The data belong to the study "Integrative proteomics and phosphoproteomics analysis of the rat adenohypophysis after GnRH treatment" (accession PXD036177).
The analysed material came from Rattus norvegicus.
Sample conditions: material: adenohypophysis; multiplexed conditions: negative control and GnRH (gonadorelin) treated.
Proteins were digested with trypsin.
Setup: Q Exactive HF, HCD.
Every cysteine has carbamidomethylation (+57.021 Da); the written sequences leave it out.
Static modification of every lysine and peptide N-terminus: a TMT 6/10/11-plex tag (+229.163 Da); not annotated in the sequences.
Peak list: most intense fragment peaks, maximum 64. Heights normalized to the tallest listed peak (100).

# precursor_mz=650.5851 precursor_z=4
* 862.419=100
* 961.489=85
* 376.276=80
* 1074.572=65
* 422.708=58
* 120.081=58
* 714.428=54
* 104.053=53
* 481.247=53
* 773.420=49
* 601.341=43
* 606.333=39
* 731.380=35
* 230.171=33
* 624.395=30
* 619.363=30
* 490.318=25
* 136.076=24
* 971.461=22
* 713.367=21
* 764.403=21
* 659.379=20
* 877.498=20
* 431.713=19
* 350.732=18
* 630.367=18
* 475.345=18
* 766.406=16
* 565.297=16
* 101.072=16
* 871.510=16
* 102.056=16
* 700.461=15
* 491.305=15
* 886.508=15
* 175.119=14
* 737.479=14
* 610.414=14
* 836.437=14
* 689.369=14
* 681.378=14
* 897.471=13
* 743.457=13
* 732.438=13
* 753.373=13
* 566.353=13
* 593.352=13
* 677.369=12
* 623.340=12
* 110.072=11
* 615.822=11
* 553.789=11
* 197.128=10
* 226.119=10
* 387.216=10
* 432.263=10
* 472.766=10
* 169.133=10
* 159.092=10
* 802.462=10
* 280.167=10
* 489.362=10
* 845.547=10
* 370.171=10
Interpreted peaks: 376.276 y1 | 491.305 y2 | 606.333 y3 | 677.369 y4 | 764.403 y5 | 624.395 b4 | 737.479 b5 | 102.056 E immonium | 120.081 F immonium | 136.076 Y immonium | 230.171 tag ion
Potential peptides:
* SPPLIGSESAYEDFLSADDK (fairly high)
Modifications: only the fixed ones
Precursor mass error: +0.2 ppm
Intensity explained: 22%
Cleavages seen: 7 of 19
Source protein: Microtubule-associated protein 1B (Map1b, P15205)
Residues: 1393-1412
Measured neutral mass: 2598.311 Da